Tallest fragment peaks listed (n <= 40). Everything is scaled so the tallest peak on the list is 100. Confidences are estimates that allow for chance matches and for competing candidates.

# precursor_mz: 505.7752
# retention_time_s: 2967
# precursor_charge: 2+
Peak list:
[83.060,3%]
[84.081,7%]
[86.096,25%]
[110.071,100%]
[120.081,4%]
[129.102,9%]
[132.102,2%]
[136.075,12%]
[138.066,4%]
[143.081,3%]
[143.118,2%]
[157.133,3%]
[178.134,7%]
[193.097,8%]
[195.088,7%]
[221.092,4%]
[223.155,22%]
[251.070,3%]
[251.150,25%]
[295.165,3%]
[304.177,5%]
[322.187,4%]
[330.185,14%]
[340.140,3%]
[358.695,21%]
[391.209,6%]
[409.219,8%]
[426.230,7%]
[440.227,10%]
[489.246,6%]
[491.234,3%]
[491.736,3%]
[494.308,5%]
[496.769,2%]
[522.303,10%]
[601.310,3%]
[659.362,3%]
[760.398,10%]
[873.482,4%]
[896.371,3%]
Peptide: HLASIHGYL (very high)
Modified residues: none
Precursor mass error: +1.3 ppm
Matched intensity: 82%
Bonds covered: 8 of 8
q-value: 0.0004
Protein match: NF-kappa-B inhibitor alpha (NFKBIA, P25963)
Position in protein: 188-196
Organism: Homo sapiens
Observed mass: 1009.536 Da
Fragment ions: immonium L/I at 86.096, immonium H at 110.071, y1 at 132.102, immonium Y at 136.075, internal GY-CO at 193.097, internal HG at 195.088, internal GY at 221.092, a2 at 223.155, b2 at 251.150, y2 at 295.165, b3-H2O at 304.177, b3 at 322.187, b6²⁺ at 330.185, b7²⁺ at 358.695, b4-H2O at 391.209, b4 at 409.219, b8²⁺ at 440.227, y4 at 489.246, a5 at 494.308, precursor-H2O²⁺ at 496.769, b5 at 522.303, b6 at 659.362, y7 at 760.398, y8 at 873.482

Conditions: Derived from Homo sapiens. Conditions of this sample: run type: fraction series; strain: SK-N-MC expressing HLA-A*02:01; material: cells; health: Ewing sarcoma; treatment: interferon gamma; dose: 100 IU/mL; time: 24 h; extract: HLA class I peptides (bb7.2 immunoprecipitation); fraction: 10. No enzymatic digestion preceded the measurement of these peptides. The instrument was Orbitrap Fusion, and the fragmentation method was HCD.